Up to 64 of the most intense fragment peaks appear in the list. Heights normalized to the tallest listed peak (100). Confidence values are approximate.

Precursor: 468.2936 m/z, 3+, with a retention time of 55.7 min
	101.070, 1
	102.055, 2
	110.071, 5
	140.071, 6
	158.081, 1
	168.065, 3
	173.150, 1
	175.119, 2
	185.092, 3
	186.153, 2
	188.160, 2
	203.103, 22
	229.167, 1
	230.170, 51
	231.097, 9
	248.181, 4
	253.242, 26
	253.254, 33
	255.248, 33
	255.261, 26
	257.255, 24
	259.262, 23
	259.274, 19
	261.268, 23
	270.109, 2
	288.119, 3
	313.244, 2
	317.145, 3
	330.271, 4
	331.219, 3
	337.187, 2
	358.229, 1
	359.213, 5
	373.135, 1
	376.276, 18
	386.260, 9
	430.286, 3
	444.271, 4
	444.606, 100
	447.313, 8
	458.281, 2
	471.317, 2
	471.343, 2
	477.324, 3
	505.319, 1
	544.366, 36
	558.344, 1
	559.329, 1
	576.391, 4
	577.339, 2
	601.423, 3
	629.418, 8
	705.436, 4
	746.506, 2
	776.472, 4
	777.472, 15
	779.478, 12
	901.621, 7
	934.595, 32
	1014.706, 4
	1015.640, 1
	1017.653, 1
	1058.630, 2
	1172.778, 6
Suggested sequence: TEGTLK(+229.16)PAK(+229.16), probability 99%
Modified residues: a TMT 6/10/11-plex tag on K6 and a TMT 6/10/11-plex tag on K9
Calculated monoisotopic mass: 1401.8597 Da
Mass error: -0.5 ppm
Matched intensity: 26%
Backbone bonds with an ion: 7 of 8
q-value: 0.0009
Protein: Annexin (MGAL_10B077544, A0A8B6CAA6)
Position in protein: 159-167
Species: Mytilus galloprovincialis
Stretches of unproven order: T1-E2
Matched peaks:
Imm-E	102.055
a2	203.103
cleaved tag	230.170
b2	231.097
b3-H2O	270.109
b3	288.119
y1	376.276
y2-NH3	430.286
y2	447.313
y3	544.366
y4	901.621
y5	1014.706
y7	1172.778

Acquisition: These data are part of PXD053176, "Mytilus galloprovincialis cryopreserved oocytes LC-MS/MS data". Origin (species): Mytilus galloprovincialis. The sample: material: oocytes; multiplexed conditions: seawater control, DMSO 1.5 M, ethylene glycol 1.5 M, each cryoprotectant with flash freezing or monitored slow freezing; fraction: 4. Proteins were cut into peptides with trypsin. Run on LTQ Orbitrap Elite.